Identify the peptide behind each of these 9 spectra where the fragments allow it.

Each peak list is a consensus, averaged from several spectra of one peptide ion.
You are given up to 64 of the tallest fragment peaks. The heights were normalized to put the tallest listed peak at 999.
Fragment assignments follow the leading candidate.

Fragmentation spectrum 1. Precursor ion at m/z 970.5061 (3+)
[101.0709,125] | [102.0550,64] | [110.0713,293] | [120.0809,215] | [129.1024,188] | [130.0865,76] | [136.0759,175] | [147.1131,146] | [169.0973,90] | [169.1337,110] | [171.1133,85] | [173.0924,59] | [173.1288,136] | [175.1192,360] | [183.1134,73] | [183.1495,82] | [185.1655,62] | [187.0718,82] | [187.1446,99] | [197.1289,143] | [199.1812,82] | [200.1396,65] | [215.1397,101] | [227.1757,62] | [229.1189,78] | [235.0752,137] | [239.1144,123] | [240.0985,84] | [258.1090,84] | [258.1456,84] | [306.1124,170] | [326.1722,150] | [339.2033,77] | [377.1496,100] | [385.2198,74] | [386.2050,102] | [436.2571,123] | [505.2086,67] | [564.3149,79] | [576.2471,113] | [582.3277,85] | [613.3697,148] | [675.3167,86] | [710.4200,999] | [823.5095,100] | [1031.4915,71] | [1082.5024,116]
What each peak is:
y1	147.11
y5	613.37
y6	710.42
y7	823.51
b2	235.08
b3	306.11
b4	377.15
b5	505.21
b6	576.25
b7	675.32
b10	1031.49
y1-H2O	129.10
y1-NH3	130.09
y2-NH3	258.15
y3-H2O	385.22
y3-NH3	386.21
int. PLQ	339.20
int. PPLQ	436.26
int. PPLQQ	564.31
immonium Q	101.07
immonium E	102.06
Likeliest peptide: SM(ox)AAQAVEQVVEQGQSLSNILPPLQQK
Confidence in the match: 0.90
PTMs: oxidation on M2; Molecular formula: C124H209N35O43S; Calculated mass: 2908.4964 Da; Intensity explained: 50%; Bonds covered: 11 of 26

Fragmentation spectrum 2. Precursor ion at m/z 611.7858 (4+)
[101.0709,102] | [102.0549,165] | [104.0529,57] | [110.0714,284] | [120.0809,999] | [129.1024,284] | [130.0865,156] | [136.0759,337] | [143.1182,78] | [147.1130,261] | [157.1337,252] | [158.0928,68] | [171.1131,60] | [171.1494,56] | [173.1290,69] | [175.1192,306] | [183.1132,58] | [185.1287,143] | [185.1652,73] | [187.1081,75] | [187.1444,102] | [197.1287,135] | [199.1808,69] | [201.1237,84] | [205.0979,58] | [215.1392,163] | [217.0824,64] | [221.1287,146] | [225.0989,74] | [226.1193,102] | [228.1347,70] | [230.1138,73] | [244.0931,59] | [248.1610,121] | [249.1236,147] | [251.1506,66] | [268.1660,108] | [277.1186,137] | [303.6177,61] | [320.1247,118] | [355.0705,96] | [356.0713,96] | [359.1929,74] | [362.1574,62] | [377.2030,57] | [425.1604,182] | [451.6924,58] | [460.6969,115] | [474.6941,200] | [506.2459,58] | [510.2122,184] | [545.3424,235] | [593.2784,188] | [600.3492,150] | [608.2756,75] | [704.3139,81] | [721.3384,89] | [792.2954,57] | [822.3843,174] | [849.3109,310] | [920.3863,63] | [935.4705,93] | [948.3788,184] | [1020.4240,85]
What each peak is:
y1	147.11
y2	248.16
y3	377.20
y4	506.25
y5	593.28
y6	721.34
y7	822.38
y8	935.47
b2	225.10
b3	362.16
b5(2+)	303.62
b7	792.30
b8	849.31
b8(2+)	425.16
b9	948.38
b9(2+)	474.69
b10(2+)	510.21
y1-H2O	129.10
y1-NH3	130.09
y3-H2O	359.19
y6-NH3	704.31
b12-H2O(2+)	608.28
a9	920.39
int. VA-CO	143.12
int. AL-CO	157.13
int. VA	171.11
int. AL	185.13
int. LT-CO	187.14
int. LT-H2O	197.13
int. LT	215.14
int. SE	217.08
int. TF-CO	221.13
int. GVA	228.13
int. TQ	230.11
int. ADG	244.09
int. TF	249.12
int. FE	277.12
immonium Q	101.07
immonium E	102.05
immonium H	110.07
immonium F	120.08
Likeliest peptide: SHHEDADGVALTFELTQSEETK
Confidence in the match: 0.99
PTMs: none; Molecular formula: C103H158N28O41; Calculated mass: 2443.1139 Da; Intensity explained: 71%; Bonds covered: 15 of 21

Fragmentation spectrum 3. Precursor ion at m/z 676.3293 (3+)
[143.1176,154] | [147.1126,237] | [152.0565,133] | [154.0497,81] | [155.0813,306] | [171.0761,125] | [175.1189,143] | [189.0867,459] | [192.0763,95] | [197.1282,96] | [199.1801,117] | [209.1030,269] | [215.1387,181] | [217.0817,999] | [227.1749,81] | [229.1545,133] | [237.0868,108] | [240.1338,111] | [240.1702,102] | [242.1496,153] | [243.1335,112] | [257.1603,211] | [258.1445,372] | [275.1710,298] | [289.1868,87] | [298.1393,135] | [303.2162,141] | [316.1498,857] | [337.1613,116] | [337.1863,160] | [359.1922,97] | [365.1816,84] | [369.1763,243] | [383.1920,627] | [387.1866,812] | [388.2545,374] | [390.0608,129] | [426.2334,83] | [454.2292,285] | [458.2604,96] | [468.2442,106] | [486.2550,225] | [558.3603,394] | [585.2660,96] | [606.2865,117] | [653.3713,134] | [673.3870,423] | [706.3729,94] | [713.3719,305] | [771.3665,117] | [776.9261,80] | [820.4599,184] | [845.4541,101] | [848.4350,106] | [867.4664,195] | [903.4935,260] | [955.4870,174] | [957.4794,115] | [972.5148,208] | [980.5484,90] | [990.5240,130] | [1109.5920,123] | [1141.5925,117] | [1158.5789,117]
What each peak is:
y1	147.11
y2	275.17
y3	388.25
y5	558.36
y6	673.39
y7	820.46
y14(2+)	771.37
b2	217.08
b3	316.15
b4	387.19
b5	486.26
y2-H2O	257.16
y2-NH3	258.14
y8-H3PO4	903.49
y9-H3PO4	990.52
b3-H2O	298.14
b4-H2O	369.18
b5-H2O	468.24
a2	189.09
a4	359.19
a5	458.26
int. PG	155.08
int. VP	197.13
int. II-CO	199.18
int. II	227.17
int. IQ	242.15
int. PGID	383.19
int. PGIDA	454.23
Likeliest peptide: SEVAVPGIDAST(ph)FDGIIQK
Confidence in the match: 0.65
Lower-ranked matches: SEVAVPGIDAS(ph)TFDGIIQK, probability 0.35
Positional isomers that this scan does not fully resolve.

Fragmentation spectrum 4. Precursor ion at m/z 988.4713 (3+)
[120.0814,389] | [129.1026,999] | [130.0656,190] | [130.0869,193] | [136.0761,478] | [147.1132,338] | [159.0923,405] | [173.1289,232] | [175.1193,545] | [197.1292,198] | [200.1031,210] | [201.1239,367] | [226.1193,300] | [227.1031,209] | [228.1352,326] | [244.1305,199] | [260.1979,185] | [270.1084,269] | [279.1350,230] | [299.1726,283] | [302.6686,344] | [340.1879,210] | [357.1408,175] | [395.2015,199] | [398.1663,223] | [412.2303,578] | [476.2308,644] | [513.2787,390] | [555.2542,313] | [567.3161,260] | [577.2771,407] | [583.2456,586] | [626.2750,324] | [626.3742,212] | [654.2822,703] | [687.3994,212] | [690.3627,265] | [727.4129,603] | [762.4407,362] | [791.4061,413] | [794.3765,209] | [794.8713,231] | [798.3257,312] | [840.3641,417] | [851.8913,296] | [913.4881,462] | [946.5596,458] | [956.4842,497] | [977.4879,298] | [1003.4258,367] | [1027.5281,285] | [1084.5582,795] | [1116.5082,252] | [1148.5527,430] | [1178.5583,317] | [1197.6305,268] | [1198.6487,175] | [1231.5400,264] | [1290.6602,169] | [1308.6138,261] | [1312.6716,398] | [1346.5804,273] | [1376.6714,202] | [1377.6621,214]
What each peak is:
y1	175.12
y4	476.23
y5	577.28
y6	690.36
y7	791.41
y8	977.49
y10	1148.55
y12	1376.67
b6	583.25
b7	654.28
b8	840.36
b9	1003.43
b10	1116.51
b11	1231.54
b12	1346.58
b14(2+)	794.38
b15(2+)	851.89
y4-CH4SO	412.23
y5-CH4SO	513.28
y7-CH4SO	727.41
y8-CH4SO	913.49
y9-CH4SO	1027.53
y10-CH4SO	1084.56
y11-CH4SO	1197.63
y12-CH4SO	1312.67
b4-H2O	357.14
a6	555.25
immonium Y	136.08
immonium W	159.09
b14(2+) isotope	794.87
y11-CH4SO isotope	1198.65
y12 isotope	1377.66
Likeliest peptide: SGTEAHAWYLDDKIDIGNWTITPGM(ox)R
Confidence in the match: 0.99
PTMs: oxidation on M25; Molecular formula: C131H195N35O42S; Calculated mass: 2962.3920 Da; Intensity explained: 57%; Bonds covered: 16 of 25

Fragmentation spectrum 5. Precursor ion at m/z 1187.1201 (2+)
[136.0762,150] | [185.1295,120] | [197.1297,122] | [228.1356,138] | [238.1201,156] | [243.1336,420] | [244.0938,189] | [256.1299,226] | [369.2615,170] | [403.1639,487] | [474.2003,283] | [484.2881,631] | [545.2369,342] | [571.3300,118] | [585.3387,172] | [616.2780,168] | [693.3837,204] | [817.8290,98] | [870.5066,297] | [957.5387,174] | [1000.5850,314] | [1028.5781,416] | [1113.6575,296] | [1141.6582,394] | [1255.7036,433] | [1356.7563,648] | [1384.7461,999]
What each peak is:
b3	369.26
b4	484.29
b5	585.34
b8	870.51
b9	957.54
b10	1028.58
b11	1141.66
b11(2+)	571.33
b12	1255.70
b13	1384.75
y2-H2O	243.13
a10	1000.59
a11	1113.66
a13	1356.76
int. AL	185.13
int. LN	228.14
int. PSA-H2O	238.12
int. NE	244.09
int. PSA	256.13
int. PSAM(ox)	403.16
int. PSAM(ox)A	474.20
int. PSAM(ox)AA	545.24
Likeliest peptide: RIVDTLTASALNEPSAM(ox)AAALEL
Confidence in the match: 0.90
PTMs: oxidation on M17; Molecular formula: C101H173N27O36S; Calculated mass: 2372.2257 Da; Intensity explained: 91%; Bonds covered: 9 of 22

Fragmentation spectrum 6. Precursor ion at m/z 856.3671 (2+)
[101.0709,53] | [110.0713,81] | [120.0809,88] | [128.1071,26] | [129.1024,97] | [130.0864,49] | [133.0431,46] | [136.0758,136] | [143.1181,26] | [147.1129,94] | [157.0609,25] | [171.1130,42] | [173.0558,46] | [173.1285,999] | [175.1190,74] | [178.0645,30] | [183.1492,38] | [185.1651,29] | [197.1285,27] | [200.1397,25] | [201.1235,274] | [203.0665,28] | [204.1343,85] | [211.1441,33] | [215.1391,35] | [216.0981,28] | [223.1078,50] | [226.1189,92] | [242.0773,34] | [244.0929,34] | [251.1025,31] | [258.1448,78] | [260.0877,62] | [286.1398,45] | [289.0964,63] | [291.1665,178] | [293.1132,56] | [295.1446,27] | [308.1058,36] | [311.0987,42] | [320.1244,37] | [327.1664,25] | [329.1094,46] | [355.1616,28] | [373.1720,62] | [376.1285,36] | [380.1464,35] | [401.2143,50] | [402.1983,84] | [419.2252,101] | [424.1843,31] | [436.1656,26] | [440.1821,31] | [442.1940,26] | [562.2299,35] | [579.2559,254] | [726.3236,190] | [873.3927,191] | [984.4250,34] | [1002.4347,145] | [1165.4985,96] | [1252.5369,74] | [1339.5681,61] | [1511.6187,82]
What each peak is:
y1	147.11
y2	204.13
y3	291.17
y4	419.23
y5	579.26
y6	726.32
y7	873.39
y8	1002.43
y9	1165.50
y10	1252.54
y11	1339.57
y13	1511.62
b2	201.12
b3	258.14
b4	373.17
y1-H2O	129.10
y1-NH3	130.09
y4-H2O	401.21
y4-NH3	402.20
y5-NH3	562.23
y8-H2O	984.43
b4-H2O	355.16
b5-H2O	442.19
a2	173.13
int. LG-CO	143.12
int. LG	171.11
int. GD	173.06
int. DS	203.07
int. QS	216.10
int. SY-CO	223.11
int. GDS-H2O	242.08
int. SY	251.10
int. GDS	260.09
int. LGD	286.14
int. C(cam)Q	289.10
int. YE	293.11
int. FF	295.14
int. FC(cam)	308.11
int. C(cam)QS	376.13
int. SYE	380.15
int. EFF	424.18
int. FC(cam)Q	436.17
int. YEF	440.18
immonium Q	101.07
immonium F	120.08
immonium C(cam)	133.04
immonium Y	136.08
Likeliest peptide: SLGDSSYEFFC(cam)QSGK
Confidence in the match: 0.99
PTMs: carbamidomethylation on C11; Molecular formula: C74H106N18O27S; Calculated mass: 1710.7196 Da; Intensity explained: 86%; Bonds covered: 13 of 14

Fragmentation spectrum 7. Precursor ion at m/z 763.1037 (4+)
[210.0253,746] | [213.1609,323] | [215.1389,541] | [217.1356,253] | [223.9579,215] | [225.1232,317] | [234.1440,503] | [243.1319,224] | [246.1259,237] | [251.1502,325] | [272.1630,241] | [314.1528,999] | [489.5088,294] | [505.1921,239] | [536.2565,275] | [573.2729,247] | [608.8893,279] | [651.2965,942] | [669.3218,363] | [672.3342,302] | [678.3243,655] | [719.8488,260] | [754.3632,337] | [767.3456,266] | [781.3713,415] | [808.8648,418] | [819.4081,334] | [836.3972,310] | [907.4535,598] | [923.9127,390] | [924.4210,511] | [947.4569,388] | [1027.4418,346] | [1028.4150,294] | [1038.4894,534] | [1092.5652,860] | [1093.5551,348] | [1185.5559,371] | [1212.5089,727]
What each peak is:
y5	651.30
y8	907.45
y9	1038.49
y10	1185.56
b7	573.27
b8	672.33
b9	819.41
b14(2+)	678.32
b16(2+)	808.86
b14-H2O(2+)	669.32
b15-H2O(2+)	719.85
b18-H2O(2+)	923.91
int. PEYD	505.19
b18-H2O(2+) isotope	924.42
Likeliest peptide: RSSGGGAVFHDLGNTC(cam)FTFMAGKPEYDK
Confidence in the match: 0.90
PTMs: carbamidomethylation on C16; Molecular formula: C133H197N37O42S2; Calculated mass: 3048.3858 Da; Intensity explained: 38%; Bonds covered: 9 of 27

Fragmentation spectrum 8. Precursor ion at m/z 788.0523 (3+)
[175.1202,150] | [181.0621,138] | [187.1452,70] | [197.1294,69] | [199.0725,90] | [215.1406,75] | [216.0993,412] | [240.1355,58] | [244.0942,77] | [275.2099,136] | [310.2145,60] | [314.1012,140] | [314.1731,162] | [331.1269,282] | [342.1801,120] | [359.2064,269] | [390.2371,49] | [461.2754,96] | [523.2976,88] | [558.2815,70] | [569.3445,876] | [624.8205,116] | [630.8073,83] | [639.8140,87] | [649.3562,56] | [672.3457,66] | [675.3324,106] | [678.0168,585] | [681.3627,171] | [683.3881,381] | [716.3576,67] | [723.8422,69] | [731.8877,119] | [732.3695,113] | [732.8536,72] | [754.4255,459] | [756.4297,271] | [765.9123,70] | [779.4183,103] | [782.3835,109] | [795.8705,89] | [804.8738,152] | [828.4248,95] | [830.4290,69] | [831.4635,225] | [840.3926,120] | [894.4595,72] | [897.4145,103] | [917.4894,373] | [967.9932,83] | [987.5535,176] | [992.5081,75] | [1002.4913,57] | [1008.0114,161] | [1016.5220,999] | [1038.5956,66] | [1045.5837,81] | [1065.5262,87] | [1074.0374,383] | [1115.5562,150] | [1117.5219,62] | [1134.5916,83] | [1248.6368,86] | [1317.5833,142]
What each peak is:
y1	175.12
y3	359.21
y5	569.34
y6	683.39
y7	754.43
y8	917.49
y9	1045.58
y9(2+)	523.30
y13(2+)	765.91
y14(2+)	830.43
y15(2+)	894.46
y16(2+)	967.99
y17(2+)	1016.52
y17(3+)	678.02
y18(2+)	1074.04
y18(3+)	716.36
b2	216.10
b3	331.13
b11	1317.58
b13(2+)	804.87
b14(2+)	840.39
b15(2+)	897.41
b17(2+)	1002.49
y3-NH3	342.18
y17-NH3(2+)	1008.01
y18-NH3(2+)	1065.53
b2-NH3	199.07
b3-NH3	314.10
b13-H2O(2+)	795.87
parent-NH3(3+)	782.38
int. QD	244.09
Likeliest peptide: SQDPFQEREAEKYANPIPSR
Confidence in the match: 0.99
PTMs: none; Molecular formula: C102H156N30O35; Calculated mass: 2361.1349 Da; Intensity explained: 68%; Bonds covered: 13 of 19

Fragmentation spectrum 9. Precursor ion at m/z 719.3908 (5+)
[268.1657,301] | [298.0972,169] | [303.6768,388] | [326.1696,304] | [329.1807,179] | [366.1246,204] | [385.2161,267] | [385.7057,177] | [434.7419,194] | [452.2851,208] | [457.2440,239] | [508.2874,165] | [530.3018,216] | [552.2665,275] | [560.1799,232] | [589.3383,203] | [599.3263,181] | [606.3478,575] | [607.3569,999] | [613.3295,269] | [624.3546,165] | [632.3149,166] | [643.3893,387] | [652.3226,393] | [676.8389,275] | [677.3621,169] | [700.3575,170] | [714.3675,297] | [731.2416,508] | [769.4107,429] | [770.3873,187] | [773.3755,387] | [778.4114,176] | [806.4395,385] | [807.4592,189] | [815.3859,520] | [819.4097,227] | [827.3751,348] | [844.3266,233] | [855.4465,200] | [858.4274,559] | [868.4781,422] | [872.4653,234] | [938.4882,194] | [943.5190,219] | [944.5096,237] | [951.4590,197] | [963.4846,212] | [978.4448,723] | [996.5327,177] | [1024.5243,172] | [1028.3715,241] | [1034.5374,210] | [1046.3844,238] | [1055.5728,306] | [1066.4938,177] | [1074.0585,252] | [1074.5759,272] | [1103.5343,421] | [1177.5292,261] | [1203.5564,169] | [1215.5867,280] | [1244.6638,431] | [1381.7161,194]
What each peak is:
y4	508.29
y7	778.41
y9	963.48
y10	1034.54
y12	1244.66
y13	1381.72
b5	606.35
b5(2+)	303.68
b6	769.41
b6(2+)	385.22
b7	868.48
b7(2+)	434.74
b8	996.53
int. PGL	268.17
int. PGLAL	452.29
Likeliest peptide: RHALQYVQPGLALVGDAAHTIHPLAGQGVNLGYR
Confidence in the match: 0.90
PTMs: none; Molecular formula: C161H254N50O44; Calculated mass: 3591.9175 Da; Intensity explained: 24%; Bonds covered: 10 of 33

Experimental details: Taxon: Escherichia coli. The peptide ions were fragmented by HCD.